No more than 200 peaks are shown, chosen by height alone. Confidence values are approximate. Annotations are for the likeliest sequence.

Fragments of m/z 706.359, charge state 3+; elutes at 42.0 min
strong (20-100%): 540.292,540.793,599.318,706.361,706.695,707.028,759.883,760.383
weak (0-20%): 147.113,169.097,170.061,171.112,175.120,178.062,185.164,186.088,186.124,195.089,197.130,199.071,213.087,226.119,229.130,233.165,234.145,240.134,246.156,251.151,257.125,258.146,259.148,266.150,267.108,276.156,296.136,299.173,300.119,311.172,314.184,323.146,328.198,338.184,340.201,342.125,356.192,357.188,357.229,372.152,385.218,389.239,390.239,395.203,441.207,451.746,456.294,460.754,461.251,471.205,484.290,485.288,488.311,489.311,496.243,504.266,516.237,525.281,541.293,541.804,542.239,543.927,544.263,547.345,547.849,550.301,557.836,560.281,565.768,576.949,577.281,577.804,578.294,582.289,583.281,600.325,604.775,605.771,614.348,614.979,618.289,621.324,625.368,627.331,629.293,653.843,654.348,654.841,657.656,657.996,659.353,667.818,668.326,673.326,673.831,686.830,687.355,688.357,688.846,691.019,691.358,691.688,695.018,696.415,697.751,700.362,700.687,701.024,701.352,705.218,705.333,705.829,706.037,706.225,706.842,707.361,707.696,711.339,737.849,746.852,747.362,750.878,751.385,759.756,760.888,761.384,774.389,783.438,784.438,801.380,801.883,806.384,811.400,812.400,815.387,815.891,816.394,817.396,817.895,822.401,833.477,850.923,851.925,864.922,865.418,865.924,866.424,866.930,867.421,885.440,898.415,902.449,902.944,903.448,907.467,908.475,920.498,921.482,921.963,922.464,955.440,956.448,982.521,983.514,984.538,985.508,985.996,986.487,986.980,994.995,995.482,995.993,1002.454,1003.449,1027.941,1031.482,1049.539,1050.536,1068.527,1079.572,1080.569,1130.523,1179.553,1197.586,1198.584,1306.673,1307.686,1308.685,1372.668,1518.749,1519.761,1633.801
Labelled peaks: 147.113 -> y1, 169.097 -> b2-NH3, 171.112 -> int. AV, 186.088 -> int. GGA, 186.124 -> b2, 213.087 -> int. DP, 226.119 -> b3-NH3, 257.125 -> int. GGAA, 258.146 -> y2-H2O, 259.148 -> y2-H2O 13C, 267.108 -> int. EH, 276.156 -> y2, 296.136 -> int. HSA, 299.173 -> int. GAAV, 300.119 -> int. PDS, 314.184 -> b4, 385.218 -> b5, 389.239 -> y3, 390.239 -> y3 13C, 395.203 -> int. SAHV, 441.207 -> b10-NH3++, 451.746 -> y8-H2O++, 456.294 -> a6, 460.754 -> y8++, 461.251 -> y8++ 13C, 484.290 -> b6, 488.311 -> y4, 489.311 -> y4 13C, 525.281 -> y9++, 582.289 -> b7-NH3, 599.318 -> b7, 600.325 -> b7 13C, 625.368 -> y5, 653.843 -> y12++, 654.348 -> y12++ 13C, 667.818 -> b14++, 696.415 -> y6, 700.362 -> p-H2O+++, 700.687 -> p-NH3+++, 701.024 -> p-NH3+++ 13C, 706.361 -> p+++, 706.695 -> p+++ 13C, 707.028 -> p+++ 13C2, 707.361 -> p+++ 13C3, 711.339 -> b15++, 737.849 -> b16-H2O++, 746.852 -> b16++, 750.878 -> y14-H2O++, 751.385 -> y14-H2O++ 13C, 759.883 -> y14++, 760.383 -> y14++ 13C, 760.888 -> y14++ 13C2, 761.384 -> y14++ 13C3, 783.438 -> y7, 784.438 -> y7 13C, 806.384 -> b17-H2O++, 811.400 -> b9, 812.400 -> b9 13C, 815.387 -> b17++, 815.891 -> b17++ 13C, 816.394 -> b17++ 13C2, 817.396 -> y15++, 817.895 -> y15++ 13C, 864.922 -> b18++, 865.418 -> b18++ 13C, 865.924 -> b18++ 13C2, 866.424 -> b18++ 13C3, 898.415 -> b10, 902.449 -> y17++, 902.944 -> y17++ 13C, 903.448 -> y17++ 13C2, 920.498 -> y8, 955.440 -> b11, 956.448 -> b11 13C, 985.996 -> b20++, 994.995 -> y20++, 1049.539 -> y9, 1050.536 -> y9 13C, 1068.527 -> b12, 1179.553 -> b13-H2O, 1197.586 -> b13, 1198.584 -> b13 13C, 1306.673 -> y12, 1307.686 -> y12 13C, 1308.685 -> y12 13C2, 1518.749 -> y14, 1519.761 -> y14 13C, 1633.801 -> y15
Suggested sequence: KGGAAVDPDSGLEHSAHVLEK (confident, 99%)
Intensity explained: 67%
Protein's organism: Homo sapiens

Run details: Species: Homo sapiens. Sample details: treatment: SP1 motif DNA; method: label-free; digestion: trypsin and LysC. Fragmentation = HCD.